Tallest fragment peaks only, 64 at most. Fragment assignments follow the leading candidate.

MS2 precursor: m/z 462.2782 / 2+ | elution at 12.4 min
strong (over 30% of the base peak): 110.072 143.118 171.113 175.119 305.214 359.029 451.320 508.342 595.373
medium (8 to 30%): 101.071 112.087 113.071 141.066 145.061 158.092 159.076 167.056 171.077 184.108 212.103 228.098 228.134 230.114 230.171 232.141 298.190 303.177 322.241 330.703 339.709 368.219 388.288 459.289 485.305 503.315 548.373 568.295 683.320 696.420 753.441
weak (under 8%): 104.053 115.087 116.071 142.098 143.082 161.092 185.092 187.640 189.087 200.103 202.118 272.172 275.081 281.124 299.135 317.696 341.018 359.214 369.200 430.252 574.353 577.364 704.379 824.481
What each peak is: y1 = 451.32 | y2 = 508.34 | y3 = 595.37 | y4 = 696.42 | y5 = 753.44 | y6 = 824.48 | b2 = 171.11 | b3 = 228.13 | y3-H2O = 577.36 | y4-H2O^2 = 339.71 | y5-H2O^2 = 368.22 | a2 = 143.12 | internal GT-H2O = 141.07 | internal SG = 145.06 | internal GT = 159.08 | internal TS-CO = 161.09 | internal TS-H2O = 171.08 | internal TS = 189.09 | internal AGT-H2O = 212.10 | internal AGT = 230.11 | whole tag = 305.21
Hits:
1. VAGTSGK(+304.21): 99%
Mods: a TMTpro tag on K7
Chemical formula: C33[13C]7H71N9[15N]2O13
Calculated monoisotopic mass: 922.5408 Da
Precursor mass error: +1.1 ppm
Share of listed intensity explained: 55%
Cleavages seen: 6 of 6
Observed mass: 922.542 Da

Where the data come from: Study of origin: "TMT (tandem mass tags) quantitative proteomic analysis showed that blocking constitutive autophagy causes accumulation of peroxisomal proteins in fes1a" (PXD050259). The sample was taken from Arabidopsis thaliana. Experimental condition: material: seedlings; medium: MS solid medium. Digestion enzyme: trypsin. Fragmentation was carried out by HCD, with Q Exactive HF as the instrument.